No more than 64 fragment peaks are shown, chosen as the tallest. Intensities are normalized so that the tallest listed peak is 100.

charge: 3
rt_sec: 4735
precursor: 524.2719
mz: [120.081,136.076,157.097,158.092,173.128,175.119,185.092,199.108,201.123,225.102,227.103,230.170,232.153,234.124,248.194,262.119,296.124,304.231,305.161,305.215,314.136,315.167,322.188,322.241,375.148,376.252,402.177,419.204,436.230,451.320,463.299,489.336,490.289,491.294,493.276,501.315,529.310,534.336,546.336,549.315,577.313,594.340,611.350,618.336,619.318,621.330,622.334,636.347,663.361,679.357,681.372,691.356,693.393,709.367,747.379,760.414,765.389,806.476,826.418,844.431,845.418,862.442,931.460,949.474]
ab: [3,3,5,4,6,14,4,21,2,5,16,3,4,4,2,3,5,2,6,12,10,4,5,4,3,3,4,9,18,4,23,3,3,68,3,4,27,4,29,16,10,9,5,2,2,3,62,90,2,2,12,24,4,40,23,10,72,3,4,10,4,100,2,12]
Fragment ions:
ion	m/z
y1	175.12
y2	322.19
y3	436.23
y4	549.32
y5	636.35
y6	765.39
y7	862.44
y8	949.47
b1	491.29
b2	622.33
b3	709.37
y1-NH3	158.09
y2-NH3	305.16
y3-NH3	419.20
y5-H2O	618.34
y5-NH3	619.32
y6-H2O	747.38
y7-H2O	844.43
y7-NH3	845.42
y8-H2O	931.46
b3-H2O	691.36
a1	463.30
a2	594.34
a3	681.37
int(SP-CO)	157.10
int(SI-CO)	173.13
int(SP)	185.09
int(PE-CO)	199.11
int(SI)	201.12
int(PE)	227.10
int(NF-CO)	234.12
int(NF)	262.12
int(SPE-H2O)	296.12
int(SPE)	314.14
int(SIN)	315.17
imm. F	120.08
intact tag	305.22
Candidates, best first:
#1 (+304.21)-WMSPESINFR | very high
Formula: C65[13C]7H108N16[15N]2O19S | Precursor error: +0.3 ppm | Backbone bonds with an ion: 9 of 9 | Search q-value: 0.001 | Source protein: Protein-tyrosine kinase 2-beta (Ptk2b, P70600) | Position in protein: 591-600 | Taxon: Rattus norvegicus | Measured neutral mass: 1569.794 Da

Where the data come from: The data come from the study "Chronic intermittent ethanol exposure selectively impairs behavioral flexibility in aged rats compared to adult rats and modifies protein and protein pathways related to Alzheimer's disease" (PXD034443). This one is from Rattus norvegicus. The sample: material: hippocampus; time: young adult (8 weeks old at start); tmt mix: ethanol gavage and water gavage rats; fraction: 10. Proteins were cut into peptides with trypsin. Spectra from Q Exactive HF.